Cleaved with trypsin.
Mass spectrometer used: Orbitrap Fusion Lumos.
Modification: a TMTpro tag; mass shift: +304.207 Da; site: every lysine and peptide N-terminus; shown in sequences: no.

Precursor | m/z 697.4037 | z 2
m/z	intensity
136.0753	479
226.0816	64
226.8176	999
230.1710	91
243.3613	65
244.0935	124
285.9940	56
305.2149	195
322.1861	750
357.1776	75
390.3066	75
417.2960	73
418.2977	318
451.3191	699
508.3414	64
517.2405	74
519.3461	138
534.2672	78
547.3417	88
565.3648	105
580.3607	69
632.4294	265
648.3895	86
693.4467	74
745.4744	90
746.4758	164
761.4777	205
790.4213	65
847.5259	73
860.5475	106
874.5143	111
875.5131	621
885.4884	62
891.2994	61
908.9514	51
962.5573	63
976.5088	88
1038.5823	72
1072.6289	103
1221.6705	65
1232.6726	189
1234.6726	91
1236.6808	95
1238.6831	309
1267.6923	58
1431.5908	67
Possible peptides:
  IETLVPDFR	99%
Chemical formula: C58[13C]7H105N13[15N]2O18; Error: -0.7 ppm; Share of listed intensity explained: 29%; Bond coverage: 6 of 8; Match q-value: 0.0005
Fragment assignments: y2 (322.1861), y4 (534.2672), y8 (976.5088), b1 (418.2977), b2 (547.3417), b3 (648.3895), b4 (761.4777), b5 (860.5475), b7 (1072.6289), y4-NH3 (517.2405), a1 (390.3066), a2 (519.3461), cleaved tag (305.2149)